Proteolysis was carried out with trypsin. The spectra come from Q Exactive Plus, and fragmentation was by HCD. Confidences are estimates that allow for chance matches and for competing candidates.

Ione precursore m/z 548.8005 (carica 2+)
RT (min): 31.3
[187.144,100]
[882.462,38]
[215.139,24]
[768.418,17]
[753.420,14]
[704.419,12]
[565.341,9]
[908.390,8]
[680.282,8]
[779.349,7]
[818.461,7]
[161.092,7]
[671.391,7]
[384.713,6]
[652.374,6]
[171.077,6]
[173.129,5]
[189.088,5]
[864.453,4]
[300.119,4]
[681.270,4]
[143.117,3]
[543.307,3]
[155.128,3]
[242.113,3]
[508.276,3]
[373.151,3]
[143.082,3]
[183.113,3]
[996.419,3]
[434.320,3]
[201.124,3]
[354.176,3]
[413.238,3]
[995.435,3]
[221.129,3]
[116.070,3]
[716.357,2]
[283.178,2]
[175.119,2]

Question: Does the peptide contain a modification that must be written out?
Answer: Affirmative: a heavy SILAC label on R10.

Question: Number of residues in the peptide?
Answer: 10 residues.

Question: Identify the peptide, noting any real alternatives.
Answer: TIETSPSLSR(+6)
Match confidence: secure

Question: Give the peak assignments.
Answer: y5 (565.34) | y6 (652.37) | y7 (753.42) | y8 (882.46) | b2 (215.14) | y8-H2O (864.45) | a2 (187.14) | int(TS-CO) (161.09) | int(TS-H2O) (171.08) | int(SL-CO) (173.13) | int(SL-H2O) (183.11) | int(TS) (189.09) | int(SL) (201.12)

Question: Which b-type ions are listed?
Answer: b2.

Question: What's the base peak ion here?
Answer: m/z 187.144 corresponds to a2, i.e. the first 2 residues (TI), charge 1+, minus CO.

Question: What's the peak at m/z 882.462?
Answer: The signal at m/z 882.462 is annotated y8: the last 8 residues (ETSPSLSR), charge 1+.